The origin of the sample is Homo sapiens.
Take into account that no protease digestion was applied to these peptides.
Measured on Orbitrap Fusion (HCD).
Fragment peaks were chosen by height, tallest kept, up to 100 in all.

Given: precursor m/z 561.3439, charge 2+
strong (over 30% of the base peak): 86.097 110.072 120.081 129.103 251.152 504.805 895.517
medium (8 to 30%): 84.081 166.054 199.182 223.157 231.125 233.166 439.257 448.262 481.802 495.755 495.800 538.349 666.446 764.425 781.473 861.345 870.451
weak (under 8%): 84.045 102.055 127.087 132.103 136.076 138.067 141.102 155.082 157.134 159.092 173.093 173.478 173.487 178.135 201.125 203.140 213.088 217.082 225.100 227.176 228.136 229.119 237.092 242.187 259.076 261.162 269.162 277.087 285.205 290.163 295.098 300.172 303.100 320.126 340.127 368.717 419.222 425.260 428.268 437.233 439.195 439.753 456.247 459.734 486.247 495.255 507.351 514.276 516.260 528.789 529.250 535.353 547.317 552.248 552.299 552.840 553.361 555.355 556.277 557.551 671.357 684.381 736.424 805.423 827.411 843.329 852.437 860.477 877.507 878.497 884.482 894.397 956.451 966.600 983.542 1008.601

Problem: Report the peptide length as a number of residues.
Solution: The peptide has 9 residues.

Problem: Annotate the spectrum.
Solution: 132.103 is y1 | 538.349 is y4 | 666.446 is y5 | 781.473 is y6 | 895.517 is y7 | 448.262 is y7++ | 1008.601 is y8 | 504.805 is y8++ | 227.176 is b2 | 456.247 is b4 | 877.507 is b7 | 439.257 is b7++ | 495.800 is b8++ | 261.162 is y4-NH3++ | 878.497 is y7-NH3 | 439.753 is y7-NH3++ | 860.477 is b7-NH3 | 199.182 is a2 | 223.157 is int(HI-CO) | 228.136 is int(LN) | 251.152 is int(HI) | 285.205 is int(KR) | 514.276 is int(NDKR) | 535.353 is int(KRHI) | 84.081 is immonium K-NH3 | 86.097 is immonium L/I | 110.072 is immonium H

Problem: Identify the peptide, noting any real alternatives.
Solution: ILNDKRHIL (99%)

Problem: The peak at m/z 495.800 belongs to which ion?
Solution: m/z 495.800 is b8++: the first 8 residues (ILNDKRHI), charge 2+.

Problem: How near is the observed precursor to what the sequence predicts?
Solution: We calculate m/z 561.3431, so the error is +1.4 ppm.

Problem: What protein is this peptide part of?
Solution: WD repeat-containing protein 48 (WDR48, Q8TAF3), residues 368 to 376.

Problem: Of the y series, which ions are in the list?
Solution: y1, y4, y5, y6, y7 and y8.